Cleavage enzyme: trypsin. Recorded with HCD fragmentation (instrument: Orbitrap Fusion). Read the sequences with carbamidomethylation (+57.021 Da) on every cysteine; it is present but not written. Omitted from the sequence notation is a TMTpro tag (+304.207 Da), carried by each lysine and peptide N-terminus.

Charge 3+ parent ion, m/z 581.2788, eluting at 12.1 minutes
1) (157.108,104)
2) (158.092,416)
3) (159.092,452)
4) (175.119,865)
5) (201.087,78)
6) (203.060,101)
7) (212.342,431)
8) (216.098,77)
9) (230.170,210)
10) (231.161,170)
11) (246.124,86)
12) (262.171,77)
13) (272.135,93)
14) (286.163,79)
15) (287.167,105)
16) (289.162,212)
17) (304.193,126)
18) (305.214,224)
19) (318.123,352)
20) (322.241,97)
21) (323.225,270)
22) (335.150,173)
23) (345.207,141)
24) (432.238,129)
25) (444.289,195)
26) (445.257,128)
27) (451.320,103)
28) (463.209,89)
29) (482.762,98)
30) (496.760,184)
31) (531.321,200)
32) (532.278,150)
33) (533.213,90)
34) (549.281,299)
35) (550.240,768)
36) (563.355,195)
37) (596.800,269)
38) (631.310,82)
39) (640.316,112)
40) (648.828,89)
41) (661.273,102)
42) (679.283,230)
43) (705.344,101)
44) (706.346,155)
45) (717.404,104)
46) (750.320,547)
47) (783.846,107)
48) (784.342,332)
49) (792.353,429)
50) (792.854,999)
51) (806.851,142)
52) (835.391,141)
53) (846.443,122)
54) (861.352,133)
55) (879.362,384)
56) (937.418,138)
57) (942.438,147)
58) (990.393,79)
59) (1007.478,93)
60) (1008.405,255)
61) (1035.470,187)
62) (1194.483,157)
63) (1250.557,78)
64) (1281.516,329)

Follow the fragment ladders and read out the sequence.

The neutral mass of the precursor (m/z 581.2788, 3+) is 1740.815 Da.

y ions read from the C-terminal end; the starting point is water plus a proton (19.018):
y1 175.119: +156.101 = R
y2 335.150: +160.031 = C(+57.02)
y3 463.209: +128.059 = Q
y4 550.240: +87.031 = S
y5 679.283: +129.043 = E
y6 750.320: +71.037 = A
y7 879.362: +129.042 = E
y8 1008.405: +129.043 = E
y9 1194.483: +186.078 = W
y10 1281.516: +87.033 = S
From: last y ion; to: whole peptide (MH+); difference: 460.31 = R with the terminal +304.21

Match: RSWEEAESQCR, calculated mass 1740.817 Da.

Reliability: 0.99
Ion assignments:
175.119 y1 +R
335.150 y2 +C
463.209 y3 +Q
550.240 y4 +S
679.283 y5 +E
750.320 y6 +A
879.362 y7 +E
1008.405 y8 +E
1194.483 y9 +W
1281.516 y10 +S
231.161 b1^2+ +R
432.238 b4^2+ +SWE
496.760 b5^2+ +E
532.278 b6^2+ +A
596.800 b7^2+ +E
640.316 b8^2+ +S
157.108 y1-H2O
158.092 y1-NH3
318.123 y2-NH3
533.213 y4-NH3
661.273 y5-H2O
861.352 y7-H2O
990.393 y8-H2O
531.321 b2-NH3
717.404 b3-NH3
846.443 b4-NH3
631.310 b8-H2O^2+
201.087 internal-EA
216.098 internal-SQ
159.092 imm W
305.214 tag ion